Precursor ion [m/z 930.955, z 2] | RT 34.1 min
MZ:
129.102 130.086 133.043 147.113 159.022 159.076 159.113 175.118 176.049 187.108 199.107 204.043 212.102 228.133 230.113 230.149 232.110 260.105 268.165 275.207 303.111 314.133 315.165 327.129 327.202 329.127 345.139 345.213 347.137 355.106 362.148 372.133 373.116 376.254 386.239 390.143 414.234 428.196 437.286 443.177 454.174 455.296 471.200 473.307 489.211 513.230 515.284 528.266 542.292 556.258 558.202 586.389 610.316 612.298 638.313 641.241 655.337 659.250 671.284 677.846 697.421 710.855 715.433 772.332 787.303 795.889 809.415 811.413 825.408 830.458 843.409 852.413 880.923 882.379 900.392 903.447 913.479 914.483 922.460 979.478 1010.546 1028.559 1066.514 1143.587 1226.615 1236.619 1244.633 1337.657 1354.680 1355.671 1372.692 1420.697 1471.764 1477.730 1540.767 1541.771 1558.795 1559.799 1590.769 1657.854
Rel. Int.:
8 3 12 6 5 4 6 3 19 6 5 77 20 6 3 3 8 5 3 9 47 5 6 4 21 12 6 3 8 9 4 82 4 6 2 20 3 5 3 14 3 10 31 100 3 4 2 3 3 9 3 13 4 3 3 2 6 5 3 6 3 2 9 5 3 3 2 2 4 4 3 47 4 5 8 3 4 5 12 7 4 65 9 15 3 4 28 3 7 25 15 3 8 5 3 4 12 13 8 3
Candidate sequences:
1. [+43.0058]-C[+57.0215]VSVQTDPTDEIPTKK (0.99)
Source protein: Protein SON (SON, P18583) | Protein positions: 92-107 | Residues whose order the peaks leave open: P8-T9
Peak labels: y1-18 129.10, y1-17 130.09, imm. C(cam) 133.04, y1 147.11, int. VS-28 159.11, a1 176.05, int. VS 187.11, int. PT 199.11, b1 204.04, int. QT-18 212.10, int. VQ 228.13, int. QT 230.11, int. TK 230.15, y2 275.21, b2 303.11, int. TDP 314.13, int. SVQ 315.17, int. QTD-18 327.13, int. PTK 327.20, int. QTD 345.14, a3 362.15, b3-18 372.13, y3 376.25, b3 390.14, int. VSVQ 414.23, int. PTDE 443.18, y4-18 455.30, b4-18 471.20, y4 473.31, b4 489.21, int. PTDEI 556.26, y5 586.39, y12-18^2 677.85, y6-18 697.42, y6 715.43, y7 830.46, y8-17 914.48, y9-18 1010.55, y9 1028.56, y10 1143.59, y11-18 1226.62, y11 1244.63, y12-18 1354.68, y12-17 1355.67, y12 1372.69, y13 1471.76, y14-17 1541.77, y14 1558.80, y14 isotope 1559.80, y15 1657.85

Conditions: Taxonomy: Homo sapiens. Conditions of this sample: clinical group: histologically normal; time: fetal; material: testis; extract: basic reversed-phase peptide fractionation; method: basic reversed-phase fractionation, LTQ Orbitrap Elite; fraction: 10. enzyme=trypsin. Fragmentation by HCD.